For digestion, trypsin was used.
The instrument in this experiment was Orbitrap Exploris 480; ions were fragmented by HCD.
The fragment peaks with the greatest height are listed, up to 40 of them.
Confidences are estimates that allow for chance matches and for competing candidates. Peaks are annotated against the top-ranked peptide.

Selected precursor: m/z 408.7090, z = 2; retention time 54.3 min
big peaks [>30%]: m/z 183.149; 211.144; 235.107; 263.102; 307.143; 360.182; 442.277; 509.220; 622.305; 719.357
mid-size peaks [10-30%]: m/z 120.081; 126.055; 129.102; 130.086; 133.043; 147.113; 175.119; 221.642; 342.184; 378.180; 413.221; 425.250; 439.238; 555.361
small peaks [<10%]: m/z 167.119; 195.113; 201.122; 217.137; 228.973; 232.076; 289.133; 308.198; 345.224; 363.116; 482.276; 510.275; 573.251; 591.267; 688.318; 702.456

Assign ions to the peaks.
* 719.357 = y6
* 509.220 = y4
* 360.182 = y6^2+
* 622.305 = y5
* 183.149 = int PL-CO
* 307.143 = y2
* 211.144 = int PL
* 129.102 = y1-H2O
* 378.180 = y3
* 147.113 = y1
* 133.043 = Imm-C(cam)
* 342.184 = int PLM
* 413.221 = int PLMA
* 130.086 = y1-NH3
* 439.238 = b4
* 510.275 = b5
* 308.198 = b3
* 232.076 = int AC[Carbamidomethyl]
* 195.113 = b2
* 573.251 = int PLMAC[Carbamidomethyl]
* 289.133 = y2-H2O
* 167.119 = a2
* 363.116 = int MAC[Carbamidomethyl]
* 482.276 = a5

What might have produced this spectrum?
PPLMAC[Carbamidomethyl]K
Confidence: very strong, 99%

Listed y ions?
y1, y2, y3, y4, y5 and y6.

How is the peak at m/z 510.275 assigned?
That's b5 at m/z 510.275, in other words the first 5 residues (PPLMA), charge 1+.